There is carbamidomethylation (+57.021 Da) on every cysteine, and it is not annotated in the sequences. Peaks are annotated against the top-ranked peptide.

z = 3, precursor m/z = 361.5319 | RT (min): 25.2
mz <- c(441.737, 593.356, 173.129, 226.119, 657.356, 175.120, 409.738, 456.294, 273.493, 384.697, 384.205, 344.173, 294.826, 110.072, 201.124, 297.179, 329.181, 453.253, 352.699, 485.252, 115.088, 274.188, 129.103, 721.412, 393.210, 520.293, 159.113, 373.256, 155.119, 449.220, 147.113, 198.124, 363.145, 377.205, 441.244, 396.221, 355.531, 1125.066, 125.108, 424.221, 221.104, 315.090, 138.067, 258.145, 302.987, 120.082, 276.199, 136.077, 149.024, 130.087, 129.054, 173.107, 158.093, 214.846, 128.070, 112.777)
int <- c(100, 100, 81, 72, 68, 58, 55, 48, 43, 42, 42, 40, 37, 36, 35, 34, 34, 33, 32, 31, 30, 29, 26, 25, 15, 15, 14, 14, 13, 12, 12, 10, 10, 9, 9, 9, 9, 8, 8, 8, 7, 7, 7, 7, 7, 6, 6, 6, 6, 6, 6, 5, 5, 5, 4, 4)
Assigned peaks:
m/z 175.120: y1
m/z 274.188: y2
m/z 373.256: y3
m/z 520.293: y4
m/z 657.356: y5
m/z 329.181: y5^2
m/z 393.210: y6^2
m/z 441.737: y7^2
m/z 294.826: y7^3
m/z 485.252: y8^2
m/z 201.124: b2
m/z 158.093: y1-NH3
m/z 456.294: y4-CH4SO
m/z 593.356: y5-CH4SO
m/z 297.179: y5-CH4SO^2
m/z 721.412: y6-CH4SO
m/z 384.697: y6-NH3^2
m/z 409.738: y7-CH4SO^2
m/z 453.253: y8-CH4SO^2
m/z 173.129: a2
m/z 355.531: p-H2O^3
m/z 198.124: internal PQ-CO
m/z 226.119: internal PQ
m/z 110.072: H immonium
Candidate: LSPQHM(+15.99)VVR
Confidence in the match: very strong
Also possible: none found
Mods: oxidation on M6
Elemental formula: C46H79N15O13S
Calculated mass: 1081.5702 Da
Bond coverage: 8 of 8
Source protein: Histidine--tRNA ligase, mitochondrial (HARS2, P49590)

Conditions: This one is from Homo sapiens. Ions fragmented via HCD.